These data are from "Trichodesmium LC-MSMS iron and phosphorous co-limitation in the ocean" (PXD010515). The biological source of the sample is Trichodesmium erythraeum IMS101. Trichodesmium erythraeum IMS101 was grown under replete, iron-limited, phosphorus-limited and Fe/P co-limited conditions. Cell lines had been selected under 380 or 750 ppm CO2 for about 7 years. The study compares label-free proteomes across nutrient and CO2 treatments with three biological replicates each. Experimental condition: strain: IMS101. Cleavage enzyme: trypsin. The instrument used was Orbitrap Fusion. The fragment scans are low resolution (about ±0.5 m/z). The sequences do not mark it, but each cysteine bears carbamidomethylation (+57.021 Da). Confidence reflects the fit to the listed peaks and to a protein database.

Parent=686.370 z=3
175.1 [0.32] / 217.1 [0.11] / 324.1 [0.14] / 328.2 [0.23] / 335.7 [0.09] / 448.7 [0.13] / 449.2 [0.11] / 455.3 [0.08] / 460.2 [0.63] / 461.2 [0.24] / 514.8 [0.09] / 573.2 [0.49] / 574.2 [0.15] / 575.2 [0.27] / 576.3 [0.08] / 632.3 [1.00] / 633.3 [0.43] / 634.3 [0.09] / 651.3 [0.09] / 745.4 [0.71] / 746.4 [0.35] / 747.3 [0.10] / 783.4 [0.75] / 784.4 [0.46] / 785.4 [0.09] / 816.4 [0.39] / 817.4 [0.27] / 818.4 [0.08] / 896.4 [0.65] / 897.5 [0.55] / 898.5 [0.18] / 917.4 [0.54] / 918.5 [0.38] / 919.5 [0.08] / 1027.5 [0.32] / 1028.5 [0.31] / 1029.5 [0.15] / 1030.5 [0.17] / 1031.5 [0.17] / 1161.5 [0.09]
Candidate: KESDIPIIMLTALGDVADR (very strong)
PTMs: none | Theoretical neutral mass: 2056.0874 Da | Intensity explained: 75% | Protein match: Probable transcriptional regulator ycf27 (Tery_0954, Q117I0) | Protein positions: 73-91 | Measured neutral mass: 2056.088 Da
Fragment annotation: y1 = 175.1 | b3-17 = 328.2 | b6(2+) = 335.7 | b8(2+) = 448.7 | y4 or b4 = 460.2 | b5 = 573.2 | b5 M+1 = 574.2 | y5 = 575.2 | y5 M+1 = 576.3 | y6 = 632.3 | y6 M+1 = 633.3 | y7 = 745.4 | y7 M+1 = 746.4 | b7 = 783.4 | b7 M+1 = 784.4 | y8 = 816.4 | b8 = 896.4 | y9 = 917.4 | y9 M+1 = 918.5 | b9 = 1027.5 | y10 = 1030.5 | y11 = 1161.5